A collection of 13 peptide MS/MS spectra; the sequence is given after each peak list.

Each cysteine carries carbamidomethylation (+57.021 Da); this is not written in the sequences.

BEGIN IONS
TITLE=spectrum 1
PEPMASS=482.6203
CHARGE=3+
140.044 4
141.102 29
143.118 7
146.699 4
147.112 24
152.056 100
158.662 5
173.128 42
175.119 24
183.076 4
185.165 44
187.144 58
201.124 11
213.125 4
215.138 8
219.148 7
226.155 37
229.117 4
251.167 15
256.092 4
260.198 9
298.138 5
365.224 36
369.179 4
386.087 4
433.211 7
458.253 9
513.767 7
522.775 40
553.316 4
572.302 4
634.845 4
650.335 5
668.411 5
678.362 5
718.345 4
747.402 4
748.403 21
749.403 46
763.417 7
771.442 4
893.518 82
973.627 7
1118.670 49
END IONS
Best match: VLDPKPQALSHIK
Reliability: very likely, 90%
Interpreted peaks: 147.112 y1+, 185.165 a2+, 260.198 y2+, 668.411 y6+, 893.518 y8+, 1118.670 y10+

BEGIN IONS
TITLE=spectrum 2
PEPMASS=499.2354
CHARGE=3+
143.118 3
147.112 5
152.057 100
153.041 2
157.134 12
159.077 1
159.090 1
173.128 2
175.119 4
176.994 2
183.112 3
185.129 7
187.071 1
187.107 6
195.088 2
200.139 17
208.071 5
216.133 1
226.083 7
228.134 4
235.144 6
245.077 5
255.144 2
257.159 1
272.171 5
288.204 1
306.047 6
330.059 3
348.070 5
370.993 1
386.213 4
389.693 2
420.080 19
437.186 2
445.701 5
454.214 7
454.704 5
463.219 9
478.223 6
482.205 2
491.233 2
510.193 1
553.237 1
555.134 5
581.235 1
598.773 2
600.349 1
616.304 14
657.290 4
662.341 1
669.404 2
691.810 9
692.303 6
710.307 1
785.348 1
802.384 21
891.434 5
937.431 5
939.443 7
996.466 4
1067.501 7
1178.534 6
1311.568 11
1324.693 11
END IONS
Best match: LADEAGHWTENPR
Reliability: near certain, 99%
Interpreted peaks: 157.134 a2+, 159.090 W immonium, 175.119 y1+, 185.129 b2+, 255.144 y2-NH3+, 272.171 y2+, 386.213 y3+, 598.773 y10++, 616.304 y5+, 691.810 y12++, 785.348 y6-NH3+, 802.384 y6+, 939.443 y7+, 996.466 y8+, 1067.501 y9+, 1178.534 y10-H2O+, 1311.568 y11+

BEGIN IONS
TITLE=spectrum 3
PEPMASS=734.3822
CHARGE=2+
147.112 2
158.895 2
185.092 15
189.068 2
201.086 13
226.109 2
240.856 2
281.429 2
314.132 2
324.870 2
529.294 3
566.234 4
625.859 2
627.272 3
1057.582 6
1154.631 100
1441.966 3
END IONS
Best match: [Acetyl]-AAEPPSLEELLEK
Reliability: very likely, 90%
Interpreted peaks: 147.112 y1+, 185.092 b2+, 201.086 internal AE, 314.132 b3+, 529.294 y9++, 1057.582 y9+, 1154.631 y10+

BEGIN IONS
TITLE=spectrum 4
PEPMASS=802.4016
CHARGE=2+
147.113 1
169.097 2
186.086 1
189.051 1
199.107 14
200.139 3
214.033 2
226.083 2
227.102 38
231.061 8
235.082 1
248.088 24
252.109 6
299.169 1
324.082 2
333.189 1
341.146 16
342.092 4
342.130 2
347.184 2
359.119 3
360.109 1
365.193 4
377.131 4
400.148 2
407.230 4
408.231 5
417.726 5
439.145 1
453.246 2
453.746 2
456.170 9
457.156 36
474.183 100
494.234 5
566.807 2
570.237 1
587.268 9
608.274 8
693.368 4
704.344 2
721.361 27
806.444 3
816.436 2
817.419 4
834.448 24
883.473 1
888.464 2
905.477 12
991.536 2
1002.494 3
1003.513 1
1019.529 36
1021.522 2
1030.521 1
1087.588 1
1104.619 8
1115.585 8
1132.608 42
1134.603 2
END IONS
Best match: QLDDIAQVFDPSQK
Reliability: very likely, 90%
Interpreted peaks: 147.113 y1+, 566.807 y10++, 721.361 y6+, 883.473 b8+, 1002.494 y9-NH3+, 1019.529 y9+, 1030.521 b9+, 1115.585 y10-NH3+, 1132.608 y10+

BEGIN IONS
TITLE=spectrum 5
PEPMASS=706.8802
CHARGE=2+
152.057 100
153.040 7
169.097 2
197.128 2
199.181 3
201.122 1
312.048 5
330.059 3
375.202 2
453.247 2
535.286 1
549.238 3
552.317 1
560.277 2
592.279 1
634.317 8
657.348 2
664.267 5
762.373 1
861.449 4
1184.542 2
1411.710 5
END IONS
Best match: VPAANVVGAPGEGFK
Reliability: very likely, 90%
Interpreted peaks: 197.128 b2+, 453.247 b5+, 535.286 b6-NH3+, 552.317 b6+, 634.317 y6+, 657.348 y14++, 762.373 y8+, 861.449 y9+

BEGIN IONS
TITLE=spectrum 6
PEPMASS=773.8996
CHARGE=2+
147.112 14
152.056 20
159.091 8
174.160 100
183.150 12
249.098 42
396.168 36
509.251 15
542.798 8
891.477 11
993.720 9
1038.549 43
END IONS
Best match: [Gln->pyro-Glu]-QHFIFSVESTGALK
Reliability: very likely, 90%
Interpreted peaks: 147.112 y1+, 249.098 b2+, 396.168 b3+, 509.251 b4+, 891.477 y9+, 1038.549 y10+

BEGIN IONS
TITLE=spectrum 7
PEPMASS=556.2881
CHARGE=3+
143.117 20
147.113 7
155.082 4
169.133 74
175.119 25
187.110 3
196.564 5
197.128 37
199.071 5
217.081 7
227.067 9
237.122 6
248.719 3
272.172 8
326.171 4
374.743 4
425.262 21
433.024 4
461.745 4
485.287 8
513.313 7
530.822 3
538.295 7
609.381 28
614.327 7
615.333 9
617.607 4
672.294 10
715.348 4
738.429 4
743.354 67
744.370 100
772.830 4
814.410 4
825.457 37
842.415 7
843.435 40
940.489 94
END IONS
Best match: ERQEEAVSEAIHLR
Reliability: very likely, 90%
Interpreted peaks: 175.119 y1+, 425.262 y3+, 609.381 y5+, 672.294 b5+, 738.429 y6+, 825.457 y7+

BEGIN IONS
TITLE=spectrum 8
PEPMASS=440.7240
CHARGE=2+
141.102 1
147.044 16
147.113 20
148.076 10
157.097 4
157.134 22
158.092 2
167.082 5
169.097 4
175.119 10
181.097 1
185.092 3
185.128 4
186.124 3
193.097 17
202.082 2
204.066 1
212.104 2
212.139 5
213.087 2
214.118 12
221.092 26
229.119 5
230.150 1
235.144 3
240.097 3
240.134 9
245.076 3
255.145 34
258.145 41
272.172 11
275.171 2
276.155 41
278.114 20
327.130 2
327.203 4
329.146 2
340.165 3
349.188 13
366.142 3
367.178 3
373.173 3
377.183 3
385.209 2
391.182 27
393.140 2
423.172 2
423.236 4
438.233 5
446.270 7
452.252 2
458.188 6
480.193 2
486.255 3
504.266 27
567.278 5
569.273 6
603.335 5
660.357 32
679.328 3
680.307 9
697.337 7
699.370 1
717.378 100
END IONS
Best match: YGGVIDEK
Reliability: near certain, 99%
Interpreted peaks: 147.113 y1+, 157.097 internal GV, 193.097 a2+, 214.118 internal GGV, 221.092 b2+, 229.119 internal ID, 245.076 internal DE, 258.145 y2-H2O+, 276.155 y2+, 278.114 b3+, 327.203 internal GGVI, 349.188 a4+, 373.173 y3-H2O+, 377.183 b4+, 385.209 internal GVID, 391.182 y3+, 486.255 y4-H2O+, 504.266 y4+, 603.335 y5+, 660.357 y6+, 699.370 y7-H2O+, 717.378 y7+

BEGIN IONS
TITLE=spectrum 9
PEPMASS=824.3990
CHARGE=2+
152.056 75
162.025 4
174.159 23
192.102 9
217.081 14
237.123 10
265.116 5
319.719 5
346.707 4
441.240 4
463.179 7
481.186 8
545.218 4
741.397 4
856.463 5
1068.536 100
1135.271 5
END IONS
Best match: YTSEVPDYQGVYVK
Reliability: very likely, 90%
Interpreted peaks: 217.081 internal SE, 237.123 a2+, 265.116 b2+, 463.179 b4-H2O+, 481.186 b4+, 856.463 y7+, 1068.536 y9+

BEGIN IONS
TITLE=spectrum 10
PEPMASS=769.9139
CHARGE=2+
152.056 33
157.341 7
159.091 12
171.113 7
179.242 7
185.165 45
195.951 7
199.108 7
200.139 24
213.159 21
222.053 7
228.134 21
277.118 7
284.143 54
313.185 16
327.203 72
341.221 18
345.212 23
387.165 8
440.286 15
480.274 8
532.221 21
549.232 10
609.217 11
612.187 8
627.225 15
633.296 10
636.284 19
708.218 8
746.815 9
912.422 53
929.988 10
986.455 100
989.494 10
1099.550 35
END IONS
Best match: VINLLGSGGFGDVYK
Reliability: very likely, 90%
Interpreted peaks: 171.113 internal LG, 185.165 a2+, 200.139 internal IN-CO, 213.159 b2+, 228.134 internal IN, 327.203 b3+, 341.221 internal INL, 440.286 b4+, 986.455 y10+, 1099.550 y11+

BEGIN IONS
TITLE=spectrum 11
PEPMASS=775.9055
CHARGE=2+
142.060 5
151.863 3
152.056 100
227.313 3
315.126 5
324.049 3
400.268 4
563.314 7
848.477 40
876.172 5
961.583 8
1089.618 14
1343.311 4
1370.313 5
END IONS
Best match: GSTSEQLATISTLSR
Reliability: very likely, 90%
Interpreted peaks: 315.126 b4-H2O+, 563.314 y5+, 848.477 y8+, 961.583 y9+, 1089.618 y10+

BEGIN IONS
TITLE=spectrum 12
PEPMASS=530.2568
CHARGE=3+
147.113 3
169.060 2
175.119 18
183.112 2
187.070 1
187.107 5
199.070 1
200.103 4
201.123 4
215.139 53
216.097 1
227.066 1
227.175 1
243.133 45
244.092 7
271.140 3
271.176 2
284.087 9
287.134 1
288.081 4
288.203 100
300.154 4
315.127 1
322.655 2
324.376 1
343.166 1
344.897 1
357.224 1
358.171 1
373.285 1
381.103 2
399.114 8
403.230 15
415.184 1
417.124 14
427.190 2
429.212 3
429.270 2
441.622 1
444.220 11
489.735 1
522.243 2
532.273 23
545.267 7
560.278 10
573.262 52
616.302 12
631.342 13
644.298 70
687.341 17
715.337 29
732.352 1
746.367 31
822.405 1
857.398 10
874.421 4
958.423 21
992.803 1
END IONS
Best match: GDKGADGAKGADGTPGSK
Reliability: very likely, 90%
Interpreted peaks: 147.113 y1+, 244.092 internal GAD, 315.127 internal ADGA, 358.171 b4+, 429.212 b5+, 522.243 b12++, 616.302 y14++, 644.298 y7-NH3+, 715.337 y8-NH3+, 732.352 y8+, 857.398 b10+

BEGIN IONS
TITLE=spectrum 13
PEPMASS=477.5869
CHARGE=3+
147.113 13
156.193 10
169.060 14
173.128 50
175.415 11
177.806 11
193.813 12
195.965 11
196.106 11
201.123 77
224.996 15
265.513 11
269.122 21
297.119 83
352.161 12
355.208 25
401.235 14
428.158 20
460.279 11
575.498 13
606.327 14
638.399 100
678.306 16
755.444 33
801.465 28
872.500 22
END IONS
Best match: EGGAMLAYGLIHAK
Reliability: very likely, 90%
Interpreted peaks: 147.113 y1+, 169.060 b2-H2O+, 201.123 y2-NH3+, 297.119 b4-H2O+, 355.208 y3+, 401.235 y7++, 428.158 b5-H2O+, 638.399 y6+, 801.465 y7+, 872.500 y8+

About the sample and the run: The biological source of the sample is Caenorhabditis elegans. Whole-worm lysate pulldown with biotinylated modified RNA baits; TCEP reduction, iodoacetamide alkylation, Lys-C/trypsin digestion, C18 desalting; nano RP-LC (50 cm EASY-Spray C18, 4 h gradient) on Q Exactive, DDA top-15 HCD; MaxQuant, iBAQ. The proteins were cleaved with trypsin. The mass spectrometer used for acquisition was Q Exactive. Charge deconvolution was applied to those fragments whose charge was readable.